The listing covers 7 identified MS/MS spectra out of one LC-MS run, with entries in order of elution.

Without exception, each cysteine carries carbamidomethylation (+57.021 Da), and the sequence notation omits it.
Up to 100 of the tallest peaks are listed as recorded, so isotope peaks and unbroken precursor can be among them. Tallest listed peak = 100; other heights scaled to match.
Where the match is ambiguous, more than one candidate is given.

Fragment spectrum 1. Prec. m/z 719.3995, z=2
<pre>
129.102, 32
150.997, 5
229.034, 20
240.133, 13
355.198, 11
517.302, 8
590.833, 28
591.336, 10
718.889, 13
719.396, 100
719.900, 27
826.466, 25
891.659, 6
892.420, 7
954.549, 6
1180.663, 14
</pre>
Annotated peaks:
- y8, 826.466
- y11 +PEK, 1180.663
- y11^2, 590.833
- b3 +KEP, 355.198
- b2-18, 240.133
- p^2, 719.396
- y11^2 13C, 591.336
- p^2 13C, 719.900
Candidate sequences:
#1 KEPEKPAKPLTAE (0.90)
Mass error: -2.1 ppm; Share of listed intensity explained: 70%; Precursor neutral mass: 1436.784 Da

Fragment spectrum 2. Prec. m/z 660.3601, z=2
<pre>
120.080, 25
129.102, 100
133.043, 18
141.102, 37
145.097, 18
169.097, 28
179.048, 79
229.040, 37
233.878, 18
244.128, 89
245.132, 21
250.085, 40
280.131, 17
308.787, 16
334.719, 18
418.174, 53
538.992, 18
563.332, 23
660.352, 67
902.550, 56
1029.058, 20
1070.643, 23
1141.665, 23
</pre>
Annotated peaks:
- y1 +C, 179.048
- y2 +A, 250.085
- y4 +PA, 418.174
- b8, 902.550
- b10 +PA, 1070.643
- b11 +A, 1141.665
- imm(F), 120.080
- imm(C(cam)), 133.043
Candidate sequences:
#1 KKATVFLNPAAC (0.90)
Mass error: -0.8 ppm; Share of listed intensity explained: 37%; Precursor neutral mass: 1318.706 Da

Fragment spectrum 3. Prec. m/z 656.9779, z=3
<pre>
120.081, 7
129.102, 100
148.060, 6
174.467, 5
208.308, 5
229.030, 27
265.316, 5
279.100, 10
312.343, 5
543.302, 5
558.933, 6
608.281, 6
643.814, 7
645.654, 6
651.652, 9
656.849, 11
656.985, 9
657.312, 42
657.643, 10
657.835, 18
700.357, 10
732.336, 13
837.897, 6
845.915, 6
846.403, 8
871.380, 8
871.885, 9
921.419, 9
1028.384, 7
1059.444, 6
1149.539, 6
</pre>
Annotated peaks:
- y1 +E, 148.060
- y2 +M, 279.100
- y8, 1028.384
- y16^2, 871.380
- b8, 700.357
- b13^2, 643.814
- b16^2 +FKE, 845.915
- imm(F), 120.081
- y16^2 13C, 871.885
Candidate sequences:
#1 KVGGAEGTKLDDDFKEME (0.90)
Mass error: -1.4 ppm; Share of listed intensity explained: 18%; Precursor neutral mass: 1967.912 Da

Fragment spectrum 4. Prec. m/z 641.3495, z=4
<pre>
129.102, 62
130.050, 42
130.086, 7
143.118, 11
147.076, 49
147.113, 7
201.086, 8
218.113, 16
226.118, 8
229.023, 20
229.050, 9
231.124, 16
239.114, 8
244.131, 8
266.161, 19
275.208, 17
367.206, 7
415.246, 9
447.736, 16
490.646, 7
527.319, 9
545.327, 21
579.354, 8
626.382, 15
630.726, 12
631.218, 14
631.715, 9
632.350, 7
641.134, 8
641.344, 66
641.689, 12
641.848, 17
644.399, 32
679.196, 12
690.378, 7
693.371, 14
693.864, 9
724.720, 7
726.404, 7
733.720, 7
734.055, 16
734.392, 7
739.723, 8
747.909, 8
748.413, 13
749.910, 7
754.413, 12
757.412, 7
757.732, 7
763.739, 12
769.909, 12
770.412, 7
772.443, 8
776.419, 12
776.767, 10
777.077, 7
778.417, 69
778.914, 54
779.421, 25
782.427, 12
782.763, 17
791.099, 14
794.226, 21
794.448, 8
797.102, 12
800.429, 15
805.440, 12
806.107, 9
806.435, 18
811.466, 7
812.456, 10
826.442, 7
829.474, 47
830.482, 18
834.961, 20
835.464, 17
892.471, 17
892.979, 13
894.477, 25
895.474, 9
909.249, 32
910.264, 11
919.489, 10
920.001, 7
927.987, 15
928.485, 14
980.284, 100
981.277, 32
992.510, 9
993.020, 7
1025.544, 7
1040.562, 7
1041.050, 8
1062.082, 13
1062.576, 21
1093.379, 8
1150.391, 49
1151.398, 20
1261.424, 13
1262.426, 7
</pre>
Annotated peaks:
- y1 +Q, 147.076
- y2 +A, 218.113
- y13^2, 693.371
- y14^2 +I, 749.910
- y15^2 +G, 778.417
- y16^2 +I, 834.961
- y17^2 +D, 892.471
- y18^2 +A, 927.987
- y19^2 +E, 992.510
- b2 +KH, 266.161
- b3 +T, 367.206
- b5 +LV, 579.354
- b8 +EAD, 894.477
- b8^2, 447.736
- b22^3, 782.427
- b23^3 +A, 806.107
- y1-17, 130.050
- y2-17, 201.086
- y10-17, 1040.562
- y15-17^2, 769.909
- y16-17^2, 826.442
- y18-17^2, 919.489
- p^4, 641.344
- y15-17^2 13C, 770.412
- y15^2 13C, 778.914
- y15^2 13C2, 779.421
- b22^3 13C, 782.763
- b23^3 13C, 806.435
- y16^2 13C, 835.464
- y17^2 13C, 892.979
- b8 13C, 895.474
- y18^2 13C, 928.485
- y19^2 13C, 993.020
Candidate sequences:
#1 KHTLVEADIGIQAERVRGVNASAQ (0.99)
Mass error: +0.6 ppm; Share of listed intensity explained: 39%; Precursor neutral mass: 2561.369 Da

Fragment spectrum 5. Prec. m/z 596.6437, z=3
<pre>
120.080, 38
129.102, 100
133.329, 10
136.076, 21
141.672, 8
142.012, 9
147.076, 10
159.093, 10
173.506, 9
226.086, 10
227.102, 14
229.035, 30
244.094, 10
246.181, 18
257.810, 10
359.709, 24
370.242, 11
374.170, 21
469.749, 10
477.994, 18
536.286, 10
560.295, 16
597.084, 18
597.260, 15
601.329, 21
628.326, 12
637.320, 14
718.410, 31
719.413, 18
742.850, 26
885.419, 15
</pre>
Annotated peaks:
- y2 +KV, 246.181
- y6, 718.410
- y6^2, 359.709
- b3 +KLQ, 370.242
- b5 +EE, 628.326
- b7 +QE, 885.419
- internal PEF, 374.170
- internal PEFVK, 601.329
- imm(F), 120.080
- y6 13C, 719.413
Candidate sequences:
#1 KLQEEQENAPEFVKV (0.90)
Mass error: -0.5 ppm; Share of listed intensity explained: 36%; Precursor neutral mass: 1786.909 Da

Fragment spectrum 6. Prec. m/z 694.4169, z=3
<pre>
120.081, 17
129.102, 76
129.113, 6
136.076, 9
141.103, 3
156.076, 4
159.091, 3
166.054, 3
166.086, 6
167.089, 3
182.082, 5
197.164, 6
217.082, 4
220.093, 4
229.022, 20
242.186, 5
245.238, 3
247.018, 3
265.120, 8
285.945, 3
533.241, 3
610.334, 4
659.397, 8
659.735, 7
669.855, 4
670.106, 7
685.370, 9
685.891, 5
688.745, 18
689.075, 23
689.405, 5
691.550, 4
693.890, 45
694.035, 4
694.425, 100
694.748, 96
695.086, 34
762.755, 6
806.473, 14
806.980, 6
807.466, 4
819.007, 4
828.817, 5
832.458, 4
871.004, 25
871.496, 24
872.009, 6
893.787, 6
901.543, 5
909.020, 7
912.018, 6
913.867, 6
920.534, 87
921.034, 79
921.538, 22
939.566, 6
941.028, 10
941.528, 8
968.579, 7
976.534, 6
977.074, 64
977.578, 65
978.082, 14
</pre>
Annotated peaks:
- y8, 901.543
- y14^2, 806.473
- y15^2 +E, 871.004
- y16^2 +V, 920.534
- y17^2 +L, 977.074
- b2 +KL, 242.186
- y16-17^2, 912.018
- p-17^3, 688.745
- imm(R), 129.113
- p-17^3 13C, 689.075
- p-17^3 13C2, 689.405
- y14^2 13C, 806.980
- y16^2 13C, 921.034
- y16^2 13C2, 921.538
- y17^2 13C, 977.578
- y17^2 13C2, 978.082
Candidate sequences:
#1 KLVEQLRIEAGIERIKVS (0.90)
Mass error: -3.8 ppm; Share of listed intensity explained: 42%; Precursor neutral mass: 2080.229 Da

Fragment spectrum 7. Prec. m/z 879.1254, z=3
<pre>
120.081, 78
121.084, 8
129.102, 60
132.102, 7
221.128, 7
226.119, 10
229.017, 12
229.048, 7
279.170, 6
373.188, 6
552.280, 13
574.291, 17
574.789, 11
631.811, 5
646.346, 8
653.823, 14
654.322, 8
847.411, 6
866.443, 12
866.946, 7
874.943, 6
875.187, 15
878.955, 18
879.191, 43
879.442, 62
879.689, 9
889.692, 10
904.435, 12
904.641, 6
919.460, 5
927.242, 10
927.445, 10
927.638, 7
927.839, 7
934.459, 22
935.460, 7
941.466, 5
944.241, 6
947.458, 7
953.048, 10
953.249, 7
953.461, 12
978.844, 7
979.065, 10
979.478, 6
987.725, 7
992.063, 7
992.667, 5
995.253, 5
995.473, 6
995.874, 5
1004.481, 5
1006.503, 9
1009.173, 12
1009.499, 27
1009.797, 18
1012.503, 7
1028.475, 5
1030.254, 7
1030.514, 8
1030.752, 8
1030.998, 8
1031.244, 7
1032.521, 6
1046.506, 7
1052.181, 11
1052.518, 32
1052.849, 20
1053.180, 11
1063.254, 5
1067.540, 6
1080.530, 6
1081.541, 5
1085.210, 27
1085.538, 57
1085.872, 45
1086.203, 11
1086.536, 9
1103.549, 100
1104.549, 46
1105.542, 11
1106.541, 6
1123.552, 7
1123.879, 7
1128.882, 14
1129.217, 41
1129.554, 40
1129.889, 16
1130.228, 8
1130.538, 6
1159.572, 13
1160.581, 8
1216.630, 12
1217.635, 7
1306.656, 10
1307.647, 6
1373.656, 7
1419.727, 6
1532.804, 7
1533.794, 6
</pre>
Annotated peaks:
- y6, 646.346
- y8 +CI, 919.460
- y9 +S, 1006.503
- y10 +P, 1103.549
- y10^2, 552.280
- y11 +I, 1216.630
- b9, 934.459
- b11 +PQ, 1159.572
- b12 +F, 1306.656
- b12^2, 653.823
- b13 +I, 1419.727
- b14 +I, 1532.804
- internal PQF, 373.188
- imm(F), 120.081
- imm(F) 13C, 121.084
- b12^2 13C, 654.322
- b9 13C, 935.460
- y10 13C, 1104.549
- b11 13C, 1160.581
- y11 13C, 1217.635
Candidate sequences:
#1 KLGYAGNTEPQFIIPSCIAIRESA (0.90)
Mass error: +2.6 ppm; Share of listed intensity explained: 27%; Precursor neutral mass: 2634.354 Da

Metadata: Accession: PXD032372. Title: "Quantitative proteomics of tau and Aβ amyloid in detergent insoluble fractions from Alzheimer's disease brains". The sample under study is from Homo sapiens. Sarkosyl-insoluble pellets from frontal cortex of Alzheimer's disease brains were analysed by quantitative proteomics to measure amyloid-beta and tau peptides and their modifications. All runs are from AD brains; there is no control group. The sample: material: frontal cortex; clinical group: Alzheimer's disease. Proteolytic enzyme: Lys-N. Tandem mass spectra were obtained on Orbitrap Eclipse by means of HCD fragmentation.